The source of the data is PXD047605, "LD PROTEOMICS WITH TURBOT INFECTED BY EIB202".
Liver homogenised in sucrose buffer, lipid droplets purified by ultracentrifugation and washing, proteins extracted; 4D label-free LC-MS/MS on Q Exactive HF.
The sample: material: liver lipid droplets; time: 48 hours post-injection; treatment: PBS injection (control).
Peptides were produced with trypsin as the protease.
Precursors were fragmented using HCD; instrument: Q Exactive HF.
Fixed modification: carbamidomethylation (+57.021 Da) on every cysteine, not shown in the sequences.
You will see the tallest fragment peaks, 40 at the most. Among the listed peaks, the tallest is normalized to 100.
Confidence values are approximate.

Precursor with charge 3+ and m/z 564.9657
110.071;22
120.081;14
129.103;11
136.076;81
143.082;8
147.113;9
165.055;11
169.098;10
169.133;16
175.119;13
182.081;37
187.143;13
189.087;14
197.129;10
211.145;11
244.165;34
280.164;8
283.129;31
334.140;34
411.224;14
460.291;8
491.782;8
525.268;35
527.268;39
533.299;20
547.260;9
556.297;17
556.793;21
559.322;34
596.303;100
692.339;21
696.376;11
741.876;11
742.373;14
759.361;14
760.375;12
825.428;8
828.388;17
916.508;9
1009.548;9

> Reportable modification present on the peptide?
Nope.

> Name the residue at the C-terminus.
Residue: arginine (R).

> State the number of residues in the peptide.
Its length is 15 residues.

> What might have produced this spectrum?
LPVCDVALEHPSISR - 99%

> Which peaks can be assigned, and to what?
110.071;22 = Imm-H
120.081;14 = unassigned
129.103;11 = unassigned
136.076;81 = unassigned
143.082;8 = unassigned
147.113;9 = unassigned
165.055;11 = unassigned
169.098;10 = unassigned
169.133;16 = unassigned
175.119;13 = y1
182.081;37 = unassigned
187.143;13 = unassigned
189.087;14 = unassigned
197.129;10 = unassigned
211.145;11 = b2
244.165;34 = unassigned
280.164;8 = y5 2+
283.129;31 = unassigned
334.140;34 = unassigned
411.224;14 = unassigned
460.291;8 = unassigned
491.782;8 = unassigned
525.268;35 = unassigned
527.268;39 = y14 3+
533.299;20 = unassigned
547.260;9 = unassigned
556.297;17 = unassigned
556.793;21 = unassigned
559.322;34 = y5
596.303;100 = unassigned
692.339;21 = y12 2+
696.376;11 = y6
741.876;11 = y13 2+
742.373;14 = y13 2+ 13C
759.361;14 = unassigned
760.375;12 = unassigned
825.428;8 = y7
828.388;17 = unassigned
916.508;9 = unassigned
1009.548;9 = y9